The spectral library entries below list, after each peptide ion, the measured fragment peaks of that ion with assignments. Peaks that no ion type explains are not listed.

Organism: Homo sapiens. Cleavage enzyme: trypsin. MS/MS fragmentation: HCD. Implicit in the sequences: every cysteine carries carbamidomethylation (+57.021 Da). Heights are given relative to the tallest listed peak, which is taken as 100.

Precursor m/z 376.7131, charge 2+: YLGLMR
#1 136.077=76 [imm(Y)]
#2 143.119=1 [internal LG-CO]
#3 158.093=2 [y1-NH3]
#4 171.114=1 [internal LG]
#5 175.120=10 [y1]
#6 249.161=45 [a2]
#7 277.156=5 [b2]
#8 289.135=8 [y2-NH3]
#9 306.161=3 [y2]
#10 334.178=1 [b3]
#11 419.246=3 [y3]
#12 459.242=5 [y4-NH3]
#13 476.268=100 [y4]
#14 589.353=29 [y5]
P(correct): 0.98